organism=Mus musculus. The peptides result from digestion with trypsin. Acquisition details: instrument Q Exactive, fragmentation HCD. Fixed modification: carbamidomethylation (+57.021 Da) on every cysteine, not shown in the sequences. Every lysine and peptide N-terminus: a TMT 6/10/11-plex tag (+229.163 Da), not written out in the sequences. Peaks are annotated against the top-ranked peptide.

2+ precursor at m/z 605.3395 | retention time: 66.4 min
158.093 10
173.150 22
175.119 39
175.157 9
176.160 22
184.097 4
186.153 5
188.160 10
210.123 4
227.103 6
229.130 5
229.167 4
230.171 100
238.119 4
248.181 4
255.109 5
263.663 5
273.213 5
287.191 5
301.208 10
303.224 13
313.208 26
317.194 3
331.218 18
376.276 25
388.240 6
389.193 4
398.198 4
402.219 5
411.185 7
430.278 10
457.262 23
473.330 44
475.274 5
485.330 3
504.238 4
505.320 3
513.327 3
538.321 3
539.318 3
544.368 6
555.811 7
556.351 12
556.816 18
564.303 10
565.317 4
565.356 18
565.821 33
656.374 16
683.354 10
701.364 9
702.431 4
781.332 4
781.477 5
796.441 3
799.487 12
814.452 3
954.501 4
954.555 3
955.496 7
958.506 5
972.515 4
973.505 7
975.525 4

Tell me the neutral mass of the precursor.
1208.664 Da, found by subtracting 1.00728 from the m/z and multiplying the difference by 2.

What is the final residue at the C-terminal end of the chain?
Lysine (K)

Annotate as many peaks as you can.
376.276,y1
473.330,y2
544.368,y3
702.431,y5
799.487,y6
411.185,b1
781.477,y6-H2O
556.351,precursor-H3PO4^2
230.171,tag ion

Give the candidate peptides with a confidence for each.
T(ph)PGTAPK
Chance of being right: 98%

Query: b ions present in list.
b1.